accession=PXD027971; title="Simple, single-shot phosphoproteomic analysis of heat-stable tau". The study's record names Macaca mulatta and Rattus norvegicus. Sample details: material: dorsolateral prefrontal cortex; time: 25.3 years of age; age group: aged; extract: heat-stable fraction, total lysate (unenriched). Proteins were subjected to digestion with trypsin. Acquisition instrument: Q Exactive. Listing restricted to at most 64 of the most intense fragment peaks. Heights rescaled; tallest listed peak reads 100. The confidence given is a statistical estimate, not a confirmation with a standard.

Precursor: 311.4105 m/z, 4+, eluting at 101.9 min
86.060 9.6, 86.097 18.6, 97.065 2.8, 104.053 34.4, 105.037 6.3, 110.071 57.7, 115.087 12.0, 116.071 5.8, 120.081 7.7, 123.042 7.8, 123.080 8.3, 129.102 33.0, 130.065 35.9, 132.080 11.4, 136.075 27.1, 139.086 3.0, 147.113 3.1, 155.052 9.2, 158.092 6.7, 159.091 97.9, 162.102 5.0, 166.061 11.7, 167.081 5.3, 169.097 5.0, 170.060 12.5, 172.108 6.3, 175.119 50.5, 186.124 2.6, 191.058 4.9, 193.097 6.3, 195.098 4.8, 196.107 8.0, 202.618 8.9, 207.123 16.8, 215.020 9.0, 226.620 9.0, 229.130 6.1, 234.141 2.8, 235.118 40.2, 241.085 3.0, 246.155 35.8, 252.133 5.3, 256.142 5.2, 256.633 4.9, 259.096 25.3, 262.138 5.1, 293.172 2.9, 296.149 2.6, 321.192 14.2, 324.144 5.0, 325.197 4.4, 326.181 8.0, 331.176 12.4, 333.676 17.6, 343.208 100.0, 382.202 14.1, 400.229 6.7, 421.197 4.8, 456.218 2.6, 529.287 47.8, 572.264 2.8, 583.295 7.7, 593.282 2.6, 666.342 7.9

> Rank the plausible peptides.
MKGYPHWPAR
Est. probability: 0.99
Competing matches: n/a

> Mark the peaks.
| m/z | ion |
|---|---|
| 175.119 | y1 |
| 246.155 | y2 |
| 343.208 | y3 |
| 172.108 | y3^2 |
| 529.287 | y4 |
| 666.342 | y5 |
| 333.676 | y5^2 |
| 382.202 | y6^2 |
| 158.092 | y1-NH3 |
| 229.130 | y2-NH3 |
| 325.197 | y3-H2O |
| 326.181 | y3-NH3 |
| 256.633 | y4-NH3^2 |
| 169.097 | PA internal |
| 186.124 | KG internal |
| 207.123 | PH-CO internal |
| 235.118 | PH internal |
| 296.149 | HW-CO internal |
| 324.144 | HW internal |
| 421.197 | PHW internal |
| 104.053 | M immonium |
| 110.071 | H immonium |
| 136.075 | Y immonium |
| 159.091 | W immonium |

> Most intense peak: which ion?
m/z 343.208 corresponds to y3, i.e. the last 3 residues (PAR), charge 1+.

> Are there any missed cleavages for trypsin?
The peptide has 1, after K2.

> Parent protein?
PC4 and SFRS1-interacting protein (Psip1, Q812D1, Rattus norvegicus), residues 15 to 24; number of other genes with the same peptide: 9.